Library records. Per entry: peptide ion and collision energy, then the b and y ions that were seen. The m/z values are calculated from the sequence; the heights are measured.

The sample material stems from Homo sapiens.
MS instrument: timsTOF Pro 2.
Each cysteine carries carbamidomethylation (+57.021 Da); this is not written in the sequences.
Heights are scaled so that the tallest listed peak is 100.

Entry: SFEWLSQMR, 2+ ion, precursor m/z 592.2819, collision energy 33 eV
235.108	34	b2
364.150	57	b3
434.218	24	y3
521.250	57	y4
550.230	25	b4
634.334	60	y5
663.314	25	b5
820.413	100	y6
949.456	55	y7

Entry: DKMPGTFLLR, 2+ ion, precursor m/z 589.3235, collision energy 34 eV
288.203	41	y2
472.222	40	b4
529.244	35	b5
548.355	57	y4
630.292	40	b6
649.403	100	y5
934.518	49	y8

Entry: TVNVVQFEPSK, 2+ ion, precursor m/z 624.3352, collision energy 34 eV
315.166	41	b3
331.198	100	y3
414.235	43	b4
460.240	29	y4
607.309	32	y5
735.367	42	y6
788.430	34	b7
834.436	73	y7
933.504	24	y8
1047.547	48	y9
1146.615	11	y10

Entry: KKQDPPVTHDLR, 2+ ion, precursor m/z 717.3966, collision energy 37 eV
288.203	100	y2
385.256	49	b3
500.283	69	b4
837.458	53	y7
934.510	50	y8
1049.537	59	y9
1146.590	27	b10
1177.596	59	y10
1305.691	48	y11

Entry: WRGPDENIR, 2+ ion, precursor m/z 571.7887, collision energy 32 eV
343.188	25	b2
400.209	32	b3
402.246	31	y3
531.289	56	y4
612.289	35	b5
743.368	40	y6
800.390	100	y7

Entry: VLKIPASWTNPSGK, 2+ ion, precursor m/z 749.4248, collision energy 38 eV
291.166	46	y3
341.255	55	b3
388.219	49	y4
454.339	88	b4
502.262	54	y5
603.310	12	y6
709.461	32	b7
789.389	42	y7
876.421	36	y8
947.458	20	y9
1044.511	100	y10
1110.631	14	b10
1157.595	32	y11

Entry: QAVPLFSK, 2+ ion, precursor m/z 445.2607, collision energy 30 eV
234.145	43	y2
299.171	47	b3
381.213	60	y3
494.297	71	y4
591.350	100	y5
690.419	59	y6
743.409	40	b7
761.456	13	y7

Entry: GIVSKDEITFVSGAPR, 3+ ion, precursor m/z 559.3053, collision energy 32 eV
270.181	30	b3
272.172	26	y2
400.230	27	y4
472.258	100	b9(2+)
487.262	67	y5
545.793	28	b10(2+)
586.331	78	y6
600.335	29	b6
660.351	21	y12(2+)
703.867	39	y13(2+)
729.378	33	b7
733.399	37	y7
753.402	38	y14(2+)
834.447	35	y8
842.462	28	b8
943.509	57	b9
1076.573	27	y10
1090.578	33	b10
1191.600	18	y11

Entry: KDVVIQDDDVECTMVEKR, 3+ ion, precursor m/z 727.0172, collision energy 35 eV
244.129	27	b2
343.198	50	b3
382.210	48	y6(2+)
432.257	66	y3
442.266	34	b4
462.225	44	y7(2+)
514.748	46	b9(2+)
526.747	38	y8(2+)
531.325	21	y4
555.350	33	b5
564.283	58	b10(2+)
576.281	39	y9(2+)
633.794	48	y10(2+)
662.365	60	y5
683.409	29	b6
691.308	52	y11(2+)
748.821	18	y12(2+)
759.343	56	b13(2+)
763.413	18	y6
798.436	35	b7
812.851	26	y13(2+)
869.393	60	y14(2+)
874.398	27	b15(2+)
913.463	19	b8
918.927	34	y15(2+)
923.444	42	y7
968.461	100	y16(2+)
1025.975	38	y17(2+)
1028.490	24	b9
1052.486	22	y8
1127.558	29	b10
1256.600	40	b11
1266.582	17	y10
1416.631	32	b12

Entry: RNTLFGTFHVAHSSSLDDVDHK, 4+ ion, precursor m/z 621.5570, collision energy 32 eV
284.172	52	y2
345.190	55	b6(2+)
464.722	48	y8(2+)
485.283	29	b4
551.754	57	y10(2+)
587.312	32	b10(2+)
613.294	39	y5
622.830	45	b11(2+)
632.352	16	b5
689.373	22	b6
691.360	39	b12(2+)
705.336	54	y13(2+)
728.321	34	y6
773.866	100	y14(2+)
790.421	16	b7
821.908	43	b15(2+)
841.405	37	y7
847.400	44	y15(2+)
926.435	43	y17(2+)
928.437	21	y8
937.489	36	b8
1015.469	21	y9
1074.548	39	b9
1102.501	33	y10
1173.616	29	b10
1244.653	18	b11

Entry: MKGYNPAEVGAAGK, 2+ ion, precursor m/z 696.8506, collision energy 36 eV
204.134	100	y2
260.143	73	b2
317.164	34	b3
403.230	45	y5
480.228	73	b4
594.270	34	b5
631.341	81	y7
799.431	65	y9
891.403	36	b8
913.474	25	y10
990.471	67	b9
1076.537	63	y11
1133.559	8	y12
1189.567	28	b12
1261.654	20	y13

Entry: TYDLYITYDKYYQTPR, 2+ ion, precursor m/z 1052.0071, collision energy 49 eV
272.172	89	y2
380.145	84	b3
493.229	92	b4
656.293	11	b5
664.341	76	y5
769.377	67	b6
827.405	75	y6
870.424	100	b7
955.500	59	y7
1070.526	70	y8
1233.590	37	y9
1334.638	31	y10
1439.673	28	b11
1447.722	47	y11
1610.785	61	y12

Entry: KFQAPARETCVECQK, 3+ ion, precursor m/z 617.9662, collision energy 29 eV
404.229	100	b3
435.202	65	y3
475.266	50	b4
689.316	76	y11(2+)
724.835	61	y12(2+)
788.864	68	y13(2+)
789.364	93	b13(2+)
823.344	36	y6
862.398	77	y14(2+)
924.391	48	y7

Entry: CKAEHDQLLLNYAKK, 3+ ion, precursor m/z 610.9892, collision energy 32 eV
147.113	8	y1
313.639	32	b5(2+)
346.245	55	y3
371.153	94	b6(2+)
425.263	81	y7(2+)
435.182	76	b7(2+)
491.724	70	b8(2+)
509.308	50	y4
545.835	100	y9(2+)
548.266	98	b9(2+)
604.808	80	b10(2+)
623.351	55	y5
626.271	33	b5
661.830	77	b11(2+)
671.878	62	y11(2+)
736.399	36	y12(2+)
736.435	80	y6
741.298	52	b6
771.917	32	y13(2+)
778.880	63	b13(2+)
835.965	60	y14(2+)
849.519	82	y7
869.357	32	b7
962.603	8	y8
982.441	41	b8
1090.662	24	y9
1322.652	78	b11